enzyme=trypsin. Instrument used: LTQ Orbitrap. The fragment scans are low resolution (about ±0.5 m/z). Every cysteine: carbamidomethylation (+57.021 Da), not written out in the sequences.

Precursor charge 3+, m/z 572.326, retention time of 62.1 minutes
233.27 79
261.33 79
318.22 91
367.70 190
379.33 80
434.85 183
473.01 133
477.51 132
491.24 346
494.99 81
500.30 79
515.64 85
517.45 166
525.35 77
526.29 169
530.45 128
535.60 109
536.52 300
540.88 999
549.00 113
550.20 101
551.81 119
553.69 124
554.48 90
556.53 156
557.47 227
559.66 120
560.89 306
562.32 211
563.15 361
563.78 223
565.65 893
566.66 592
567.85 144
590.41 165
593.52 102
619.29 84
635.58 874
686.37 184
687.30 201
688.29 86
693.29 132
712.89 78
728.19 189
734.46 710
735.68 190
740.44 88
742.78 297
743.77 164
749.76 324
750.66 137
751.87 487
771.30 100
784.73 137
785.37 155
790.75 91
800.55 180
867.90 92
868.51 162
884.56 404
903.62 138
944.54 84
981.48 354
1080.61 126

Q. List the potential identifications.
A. LVLTNDDPLVVEFLK
How sure: 0.99

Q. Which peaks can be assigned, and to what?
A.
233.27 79 none
261.33 79 none
318.22 91 y5++
367.70 190 y6++
379.33 80 none
434.85 183 b8++
473.01 133 y8++
477.51 132 none
491.24 346 b9++
494.99 81 none
500.30 79 none
515.64 85 none
517.45 166 none
525.35 77 none
526.29 169 none
530.45 128 y9++
535.60 109 none
536.52 300 y4
540.88 999 b10++
549.00 113 none
550.20 101 none
551.81 119 none
553.69 124 none
554.48 90 none
556.53 156 none
557.47 227 none
559.66 120 none
560.89 306 none
562.32 211 none
563.15 361 none
563.78 223 none
565.65 893 none
566.66 592 none
567.85 144 none
590.41 165 b11++
593.52 102 none
619.29 84 none
635.58 874 y5
686.37 184 none
687.30 201 none
688.29 86 none
693.29 132 none
712.89 78 none
728.19 189 none
734.46 710 y6
735.68 190 none
740.44 88 none
742.78 297 none
743.77 164 none
749.76 324 none
750.66 137 none
751.87 487 y13++
771.30 100 b7
784.73 137 none
785.37 155 none
790.75 91 none
800.55 180 none
867.90 92 none
868.51 162 b8
884.56 404 none
903.62 138 none
944.54 84 y8
981.48 354 b9
1080.61 126 b10

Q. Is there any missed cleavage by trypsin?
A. The peptide contains none.

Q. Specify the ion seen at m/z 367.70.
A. m/z 367.70 is assigned as y6++, that is, the last 6 residues (VVEFLK), charge 2+.

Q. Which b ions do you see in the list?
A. b7, b8, b9, b10 and b11.